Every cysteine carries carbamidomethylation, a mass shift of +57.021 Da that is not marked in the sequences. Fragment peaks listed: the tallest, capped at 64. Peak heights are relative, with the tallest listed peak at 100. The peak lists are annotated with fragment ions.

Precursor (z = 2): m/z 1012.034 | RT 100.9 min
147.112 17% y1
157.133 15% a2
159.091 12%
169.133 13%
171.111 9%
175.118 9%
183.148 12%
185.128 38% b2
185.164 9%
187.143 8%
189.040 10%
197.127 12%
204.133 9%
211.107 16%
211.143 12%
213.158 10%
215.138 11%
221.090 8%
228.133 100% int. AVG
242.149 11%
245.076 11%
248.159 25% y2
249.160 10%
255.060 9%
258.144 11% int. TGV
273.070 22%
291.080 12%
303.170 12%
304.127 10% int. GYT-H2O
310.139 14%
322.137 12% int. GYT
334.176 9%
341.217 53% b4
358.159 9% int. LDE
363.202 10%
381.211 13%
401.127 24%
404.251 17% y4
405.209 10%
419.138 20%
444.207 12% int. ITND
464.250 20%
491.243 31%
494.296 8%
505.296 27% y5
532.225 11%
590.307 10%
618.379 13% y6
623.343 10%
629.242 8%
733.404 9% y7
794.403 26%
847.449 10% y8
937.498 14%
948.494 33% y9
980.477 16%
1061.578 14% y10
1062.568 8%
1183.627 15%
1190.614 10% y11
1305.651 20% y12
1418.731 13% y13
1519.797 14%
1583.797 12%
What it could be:
  LAVGYTLDEITNDITGVTK (99%)
Modified residues: none; Molecular formula: C89H147N21O32; Calculated mass: 2022.0521 Da; Share of listed intensity explained: 46%; Cleavages seen: 14 of 18; From protein: Carbamoyl phosphate synthase large chain (carB, A0A0K2GFT3); Residues: 326-344; Species: Nitrospira moscoviensis; Residues the ladder does not order: L1-A2, V3-G4, Y5-T6, G16-V17

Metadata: Species of origin: Nitrospira moscoviensis. Sample conditions: run type: fraction series; strain: M-1; genome: NZ_CP011801.1; material: cells; medium: NOB mineral salts medium with nitrite; setting: membrane bioreactor, steady state; extract: soluble protein fraction, high pH reversed-phase fractionated; fraction: high pH fraction 6. Proteins were subjected to digestion with trypsin. Measurements were performed with Q Exactive as the instrument.